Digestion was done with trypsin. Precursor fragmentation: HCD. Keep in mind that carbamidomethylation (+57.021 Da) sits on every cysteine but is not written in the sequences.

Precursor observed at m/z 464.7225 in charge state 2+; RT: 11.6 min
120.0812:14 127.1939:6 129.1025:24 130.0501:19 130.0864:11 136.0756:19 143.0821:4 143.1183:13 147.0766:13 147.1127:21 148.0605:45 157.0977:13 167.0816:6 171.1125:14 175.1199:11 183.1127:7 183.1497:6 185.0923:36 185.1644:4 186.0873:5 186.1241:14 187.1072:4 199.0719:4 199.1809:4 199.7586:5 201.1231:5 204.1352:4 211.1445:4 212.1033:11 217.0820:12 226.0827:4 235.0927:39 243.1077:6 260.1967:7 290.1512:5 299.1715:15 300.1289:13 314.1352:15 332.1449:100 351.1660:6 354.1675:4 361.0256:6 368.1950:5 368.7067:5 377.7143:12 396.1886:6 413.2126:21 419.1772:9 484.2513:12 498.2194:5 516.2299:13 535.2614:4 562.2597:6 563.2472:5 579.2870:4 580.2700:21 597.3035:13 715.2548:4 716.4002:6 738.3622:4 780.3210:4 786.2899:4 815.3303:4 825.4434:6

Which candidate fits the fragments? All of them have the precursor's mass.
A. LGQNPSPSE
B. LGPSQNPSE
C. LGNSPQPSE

It's A: LGQNPSPSE.

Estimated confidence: confident
Peak identities: {"332.1449": "y3", "148.0605": "y1", "235.0927": "y2", "185.0923": "internal PS", "580.2700": "b6-NH3", "413.2126": "b4", "130.0501": "y1-H2O", "314.1352": "y3-H2O", "299.1715": "b3", "171.1125": "b2", "143.1183": "a2", "157.0977": "internal PS-CO", "597.3035": "b6", "516.2299": "y5", "300.1289": "internal GQN", "217.0820": "y2-H2O", "212.1033": "internal NP", "419.1772": "y4", "396.1886": "b4-NH3", "243.1077": "internal QN", "167.0816": "internal PS-H2O", "498.2194": "y5-H2O", "186.0873": "internal GQ", "579.2870": "b6-H2O"}